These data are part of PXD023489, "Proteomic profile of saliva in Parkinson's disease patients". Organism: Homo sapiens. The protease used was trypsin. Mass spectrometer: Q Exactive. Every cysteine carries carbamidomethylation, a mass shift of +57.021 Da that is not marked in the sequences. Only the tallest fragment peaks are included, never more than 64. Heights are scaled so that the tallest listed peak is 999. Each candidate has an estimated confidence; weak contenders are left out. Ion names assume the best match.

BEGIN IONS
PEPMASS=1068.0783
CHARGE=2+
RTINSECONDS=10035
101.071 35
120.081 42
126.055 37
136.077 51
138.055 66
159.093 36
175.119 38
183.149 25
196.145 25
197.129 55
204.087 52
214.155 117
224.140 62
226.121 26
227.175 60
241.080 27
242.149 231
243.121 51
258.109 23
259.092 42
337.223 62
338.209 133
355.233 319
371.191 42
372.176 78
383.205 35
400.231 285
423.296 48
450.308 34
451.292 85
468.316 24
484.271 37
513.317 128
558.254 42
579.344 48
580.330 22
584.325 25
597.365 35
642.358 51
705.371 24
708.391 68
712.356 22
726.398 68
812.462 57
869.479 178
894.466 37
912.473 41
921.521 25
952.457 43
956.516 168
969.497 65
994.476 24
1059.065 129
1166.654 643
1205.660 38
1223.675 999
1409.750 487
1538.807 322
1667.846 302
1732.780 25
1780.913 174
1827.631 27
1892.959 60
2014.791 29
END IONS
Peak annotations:
  175.12 y1+ +R
  400.23 y3+ +PQ
  513.32 y4+ +L
  642.36 y5+ +E
  812.46 y7+ +GL
  869.48 y8+ +G
  956.52 y9+ +S
  1166.65 y11+ +PL
  1223.68 y12+ +G
  1409.75 y13+ +W
  705.37 y13++
  1538.81 y14+ +E
  1667.85 y15+ +E
  1780.91 y16+ +L
  242.15 b2+ +QL
  355.23 b3+ +L
  468.32 b4+ +L
  597.37 b5+ +E
  726.40 b6+ +E
  912.47 b7+ +W
  969.50 b8+ +G
  383.21 y3-NH3+
  1205.66 y12-H2O+
  224.14 b2-H2O+
  337.22 b3-H2O+
  338.21 b3-NH3+
  450.31 b4-H2O+
  451.29 b4-NH3+
  579.34 b5-H2O+
  580.33 b5-NH3+
  708.39 b6-H2O+
  894.47 b7-H2O+
  101.07 a1+
  214.16 a2+
  1059.07 prec-H2O++
  227.18 LL internal
  241.08 EE-H2O internal
  259.09 EE internal
  372.18 LEE internal
  558.25 LEEW internal
  159.09 W immonium
Proposed peptide: QLLLEEWGPLSGGLELPQR
Assignment confidence: confident, 99%
Competing matches: none
PTMs: none; Backbone bonds with an ion: 14 of 18; Source protein: F-box only protein 50 (NCCRP1, Q6ZVX7); Location: 71-89; Organism: Homo sapiens; Order not fixed by the main ion series: Q1-L2, P9-L10, G13-L14, P17-Q18